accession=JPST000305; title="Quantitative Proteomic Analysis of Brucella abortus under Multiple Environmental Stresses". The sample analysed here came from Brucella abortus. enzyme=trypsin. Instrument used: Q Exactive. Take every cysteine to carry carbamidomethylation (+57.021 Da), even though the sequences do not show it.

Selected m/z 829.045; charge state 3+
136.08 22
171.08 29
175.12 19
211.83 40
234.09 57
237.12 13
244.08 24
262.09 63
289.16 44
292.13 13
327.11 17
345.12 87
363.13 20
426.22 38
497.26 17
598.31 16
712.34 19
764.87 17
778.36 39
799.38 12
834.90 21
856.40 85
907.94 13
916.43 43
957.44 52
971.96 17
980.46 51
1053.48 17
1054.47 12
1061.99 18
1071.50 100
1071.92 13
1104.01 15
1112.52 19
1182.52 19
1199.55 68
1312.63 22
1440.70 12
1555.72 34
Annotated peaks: immonium Y 136.08; y1 175.12; a2 234.09; b2 262.09; y2 289.16; internal-YGA 292.13; b3-H2O 345.12; b3 363.13; y3 426.22; y4 497.26; y5 598.31; y6 712.34; y14(2+) 778.36; y7 799.38; y15(2+) 834.90; y8 856.40; y16(2+) 916.43; y9 957.44; y18-NH3(2+) 971.96; y18(2+) 980.46; y10-H2O 1053.48; y10-NH3 1054.47; y19(2+) 1061.99; y10 1071.50; y20-NH3(2+) 1104.01; y20(2+) 1112.52; y11-NH3 1182.52; y11 1199.55; y12 1312.63; y13 1440.70; y14 1555.72
Sequence: CTTYGAYLDQLQNTGSNTAHNR
Conf.: 99%
Modified residues: only the fixed ones; Elemental formula: C102H157N33O38S; Monoisotopic mass: 2484.1088 Da; Matched intensity: 87%; Bonds covered: 19 of 21; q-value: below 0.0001; Taxon: Brucella abortus; Neutral mass: 2484.113 Da; Order taken from the database: C1-T2, G5-A6